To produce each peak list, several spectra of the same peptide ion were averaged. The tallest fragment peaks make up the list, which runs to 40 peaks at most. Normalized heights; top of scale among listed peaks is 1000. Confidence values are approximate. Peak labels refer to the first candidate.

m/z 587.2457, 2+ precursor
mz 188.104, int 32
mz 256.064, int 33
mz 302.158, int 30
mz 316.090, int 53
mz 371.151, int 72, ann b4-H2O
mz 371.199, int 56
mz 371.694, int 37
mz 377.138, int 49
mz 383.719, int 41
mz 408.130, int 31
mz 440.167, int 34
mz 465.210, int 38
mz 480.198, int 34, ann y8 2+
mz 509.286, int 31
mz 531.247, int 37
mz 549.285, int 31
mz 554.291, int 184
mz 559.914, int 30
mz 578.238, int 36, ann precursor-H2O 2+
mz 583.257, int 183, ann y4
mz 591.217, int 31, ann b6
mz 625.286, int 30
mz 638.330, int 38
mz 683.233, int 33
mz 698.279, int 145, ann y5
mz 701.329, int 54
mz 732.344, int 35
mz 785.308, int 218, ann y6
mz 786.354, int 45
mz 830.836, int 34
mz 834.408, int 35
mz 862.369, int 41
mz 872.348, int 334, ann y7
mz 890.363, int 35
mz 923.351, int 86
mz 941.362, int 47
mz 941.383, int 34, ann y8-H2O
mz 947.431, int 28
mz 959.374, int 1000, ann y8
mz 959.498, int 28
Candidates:
1) DVSSSDFC[Carbamidomethyl]TR, probability 99%
Formula: C46H72N14O20S

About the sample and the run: The sample was taken from Zea mays. Fragmentation used: CID.